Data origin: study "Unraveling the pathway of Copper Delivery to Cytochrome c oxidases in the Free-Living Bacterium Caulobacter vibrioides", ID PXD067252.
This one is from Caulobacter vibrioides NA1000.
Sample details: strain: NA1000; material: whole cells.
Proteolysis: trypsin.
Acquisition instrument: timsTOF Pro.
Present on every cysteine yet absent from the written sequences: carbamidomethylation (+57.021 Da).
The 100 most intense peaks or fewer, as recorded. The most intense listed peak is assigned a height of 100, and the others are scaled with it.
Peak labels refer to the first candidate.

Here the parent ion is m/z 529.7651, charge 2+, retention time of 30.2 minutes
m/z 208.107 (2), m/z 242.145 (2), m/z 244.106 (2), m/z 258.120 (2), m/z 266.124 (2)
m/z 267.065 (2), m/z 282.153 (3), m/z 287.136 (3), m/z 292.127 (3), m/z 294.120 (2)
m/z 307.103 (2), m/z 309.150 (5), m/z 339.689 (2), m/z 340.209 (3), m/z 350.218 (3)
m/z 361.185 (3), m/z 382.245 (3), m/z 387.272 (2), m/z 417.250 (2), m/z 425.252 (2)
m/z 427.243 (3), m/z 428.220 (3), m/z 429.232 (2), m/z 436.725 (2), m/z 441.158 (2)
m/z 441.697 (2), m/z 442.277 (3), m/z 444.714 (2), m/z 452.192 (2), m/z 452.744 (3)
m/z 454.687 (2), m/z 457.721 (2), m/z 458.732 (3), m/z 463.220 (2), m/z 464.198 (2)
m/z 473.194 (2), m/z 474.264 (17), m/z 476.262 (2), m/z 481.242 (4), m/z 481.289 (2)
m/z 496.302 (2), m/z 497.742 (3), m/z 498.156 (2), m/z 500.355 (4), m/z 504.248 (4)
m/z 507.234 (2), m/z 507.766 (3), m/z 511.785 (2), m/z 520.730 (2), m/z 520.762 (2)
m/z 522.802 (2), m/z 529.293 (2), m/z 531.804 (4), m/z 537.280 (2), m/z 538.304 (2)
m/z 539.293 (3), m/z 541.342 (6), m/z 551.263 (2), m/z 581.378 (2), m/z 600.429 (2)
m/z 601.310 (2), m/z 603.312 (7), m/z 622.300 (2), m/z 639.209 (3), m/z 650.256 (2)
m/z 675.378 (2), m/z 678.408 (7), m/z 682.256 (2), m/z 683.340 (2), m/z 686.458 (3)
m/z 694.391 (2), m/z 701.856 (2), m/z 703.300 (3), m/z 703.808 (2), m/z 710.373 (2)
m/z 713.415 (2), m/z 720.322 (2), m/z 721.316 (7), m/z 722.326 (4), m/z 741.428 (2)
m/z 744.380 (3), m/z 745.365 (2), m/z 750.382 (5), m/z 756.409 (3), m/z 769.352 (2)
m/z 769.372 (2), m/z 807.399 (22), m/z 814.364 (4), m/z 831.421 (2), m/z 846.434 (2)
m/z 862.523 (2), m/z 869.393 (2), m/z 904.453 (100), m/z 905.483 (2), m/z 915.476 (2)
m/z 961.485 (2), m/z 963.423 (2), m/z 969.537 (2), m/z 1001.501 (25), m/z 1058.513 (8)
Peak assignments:
y3: 417.250
y4: 474.264
y5: 603.312
y6: 750.382
y7: 807.399
y8: 904.453
y9: 1001.501
b4: 309.150
y2-NH3: 287.136
p-H2O²⁺: 520.762
Peptide matches:
#1 GPPGFEGLER (very high)
PTMs: none
Calculated mass: 1057.5193 Da
Error: -3.4 ppm
Matched intensity: 46%
Bond coverage: 7 of 9
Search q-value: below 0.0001
Protein match: YicC-family protein (CCNA_01752, A0A0H3C858)
Measured neutral mass: 1057.516 Da
Order not shown by the fragments: L8-R10